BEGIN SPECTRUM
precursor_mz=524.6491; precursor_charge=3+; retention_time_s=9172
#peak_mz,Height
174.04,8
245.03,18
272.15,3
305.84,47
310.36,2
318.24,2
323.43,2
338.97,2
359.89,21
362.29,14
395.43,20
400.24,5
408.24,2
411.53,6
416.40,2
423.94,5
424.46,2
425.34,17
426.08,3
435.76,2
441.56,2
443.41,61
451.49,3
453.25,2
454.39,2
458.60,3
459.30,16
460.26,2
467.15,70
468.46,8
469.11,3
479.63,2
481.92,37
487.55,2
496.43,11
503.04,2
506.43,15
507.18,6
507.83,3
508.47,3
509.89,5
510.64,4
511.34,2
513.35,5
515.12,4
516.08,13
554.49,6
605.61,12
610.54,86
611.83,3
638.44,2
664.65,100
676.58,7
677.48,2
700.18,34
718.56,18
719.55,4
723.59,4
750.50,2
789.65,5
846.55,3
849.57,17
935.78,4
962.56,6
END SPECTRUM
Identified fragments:
| m/z | ion |
|---|---|
| 272.15 | y(2) |
| 400.24 | y(3) |
| 513.35 | y(4) |
| 610.54 | y(5) |
| 305.84 | y(5)^2 |
| 723.59 | y(6) |
| 362.29 | y(6)^2 |
| 509.89 | y(9)^2 |
| 664.65 | y(12)^2 |
| 700.18 | y(13)^2 |
| 174.04 | b(1) |
| 245.03 | b(2) |
| 554.49 | b(5) |
| 750.50 | b(7) |
| 849.57 | b(8) |
| 425.34 | b(8)^2 |
| 962.56 | b(9) |
| 481.92 | b(9)^2 |
| 496.43 | y(4)-NH3 |
Plausible peptides: {"[Acetyl]-MAPVLPVVLPLQPR": 0.99}
Explained intensity: 54%
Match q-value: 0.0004
Protein match: Rod outer segment membrane protein 1 (Rom1, P32958)
Organism: Mus musculus
Measured neutral mass: 1570.925 Da
Residues whose order the peaks leave open: P3-L5, P6-V7, P13-R14

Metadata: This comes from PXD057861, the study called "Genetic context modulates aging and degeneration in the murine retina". The sample is from Mus musculus. Protein digestion was performed with trypsin. Instrument used: Orbitrap Eclipse. Fragmentation used: CID. Low-resolution MS/MS; allow 0.5 m/z on fragment masses.